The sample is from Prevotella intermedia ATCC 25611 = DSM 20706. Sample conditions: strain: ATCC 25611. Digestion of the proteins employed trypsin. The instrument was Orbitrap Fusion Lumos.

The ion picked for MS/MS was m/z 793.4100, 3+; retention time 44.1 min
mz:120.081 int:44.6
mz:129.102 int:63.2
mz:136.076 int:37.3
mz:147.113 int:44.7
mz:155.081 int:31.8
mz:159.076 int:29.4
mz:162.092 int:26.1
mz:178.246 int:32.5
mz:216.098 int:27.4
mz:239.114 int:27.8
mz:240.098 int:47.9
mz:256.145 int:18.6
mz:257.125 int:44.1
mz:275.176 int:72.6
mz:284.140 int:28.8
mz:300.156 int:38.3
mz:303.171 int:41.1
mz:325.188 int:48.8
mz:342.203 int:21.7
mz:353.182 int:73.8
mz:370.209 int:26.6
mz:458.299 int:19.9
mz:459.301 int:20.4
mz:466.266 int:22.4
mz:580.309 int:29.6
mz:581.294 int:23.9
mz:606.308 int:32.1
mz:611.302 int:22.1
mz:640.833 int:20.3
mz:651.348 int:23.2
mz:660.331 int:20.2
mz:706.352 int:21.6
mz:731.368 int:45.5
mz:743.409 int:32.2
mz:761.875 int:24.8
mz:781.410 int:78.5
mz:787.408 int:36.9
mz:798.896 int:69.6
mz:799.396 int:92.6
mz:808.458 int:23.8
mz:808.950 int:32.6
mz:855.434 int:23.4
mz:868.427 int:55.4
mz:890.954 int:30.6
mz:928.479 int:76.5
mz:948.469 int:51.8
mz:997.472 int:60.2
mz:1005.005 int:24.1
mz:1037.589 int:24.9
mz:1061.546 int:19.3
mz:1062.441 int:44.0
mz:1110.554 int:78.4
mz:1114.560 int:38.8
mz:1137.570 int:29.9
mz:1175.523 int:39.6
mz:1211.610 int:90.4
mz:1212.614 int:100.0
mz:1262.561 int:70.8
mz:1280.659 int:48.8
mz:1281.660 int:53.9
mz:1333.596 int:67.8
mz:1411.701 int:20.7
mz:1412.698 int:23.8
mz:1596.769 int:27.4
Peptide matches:
#1 QQIIDAIGQMGIIEHAQENAAK - 99%
Elemental formula: C101H168N30O34S | Matched intensity: 52% | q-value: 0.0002
What each peak is: y1-H2O at 129.102, y1 at 147.113, b2-H2O at 239.114, b2-NH3 at 240.098, b2 at 257.125, internal-IDA at 300.156, internal-IID at 342.203, b3-NH3 at 353.182, b3 at 370.209, b4-NH3 at 466.266, b5-H2O at 580.309, b5-NH3 at 581.294, y12++ at 640.833, b6-H2O at 651.348, y6 at 660.331, y13++ at 706.352, y7 at 731.368, y14-NH3++ at 761.875, parent-H2O+++ at 787.408, y15++ at 798.896, y15++ isotope at 799.396, y16++ at 855.434, y8 at 868.427, y17++ at 890.954, y18++ at 948.469, y9 at 997.472, y19++ at 1005.005, y20++ at 1061.546, y10 at 1110.554, b11-H2O at 1137.570, y12 at 1280.659, y12 isotope at 1281.660, y13 at 1411.701, y13 isotope at 1412.698, y15 at 1596.769
Likely also present: GTTNPWFGLYATEK, 2+, precursor 792.89. Ions: b2 at 159.076, y5 at 611.302, y7 at 781.410, y8 at 928.479, y9 at 1114.560, y10 at 1211.610